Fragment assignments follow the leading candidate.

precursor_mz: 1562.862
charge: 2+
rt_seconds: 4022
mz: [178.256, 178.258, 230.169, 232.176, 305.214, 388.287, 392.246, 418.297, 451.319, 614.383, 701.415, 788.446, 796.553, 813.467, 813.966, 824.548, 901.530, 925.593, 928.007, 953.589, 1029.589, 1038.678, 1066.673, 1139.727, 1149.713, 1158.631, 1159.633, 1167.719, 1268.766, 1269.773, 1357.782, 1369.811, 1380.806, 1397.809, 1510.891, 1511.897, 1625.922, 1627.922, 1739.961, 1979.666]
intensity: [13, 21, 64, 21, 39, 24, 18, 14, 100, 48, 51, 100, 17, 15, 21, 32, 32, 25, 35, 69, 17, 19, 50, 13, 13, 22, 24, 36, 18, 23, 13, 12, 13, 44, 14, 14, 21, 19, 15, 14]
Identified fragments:
ion	m/z
cleaved tag	305.214
b1	392.246
y1	451.319
y2	614.383
y3	701.415
y4	788.446
a2	796.553
b9^2	813.467
b9^2 M+1	813.966
b2	824.548
y5	901.530
a3	925.593
b3	953.589
y6	1029.589
a4	1038.678
b4	1066.673
a5	1139.727
b5-H2O	1149.713
y7	1158.631
y7 M+1	1159.633
b5	1167.719
b6	1268.766
b6 M+1	1269.773
a7	1369.811
b7	1397.809
b8	1510.891
b8 M+1	1511.897
b9	1625.922
b10	1739.961
Suggested sequence: [TMTpro]-SK[TMTpro]ELTTEIDNNIEQISSYK[TMTpro]
P(correct): 0.99
Alternative assignments: none in contention
Mods: a TMTpro tag on the N-terminus, a TMTpro tag on K2 and a TMTpro tag on K19
Molecular formula: C118[13C]21H229N27[15N]6O46
Calculated mass: 3123.7121 Da
Intensity explained: 79%
From protein: Keratin, type I cytoskeletal 10 (KRT10, P13645)
Location: 344-362
Organism: Homo sapiens
Order not shown by the fragments: N11-I12

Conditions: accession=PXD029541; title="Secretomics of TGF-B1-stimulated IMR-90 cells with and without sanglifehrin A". The sample was taken from Homo sapiens. Experimental condition: strain: IMR-90; material: lung fibroblast culture supernatant (secretome); method: TMT multiplexed, Orbitrap Fusion Lumos; extract: tryptic peptides. Protease: trypsin.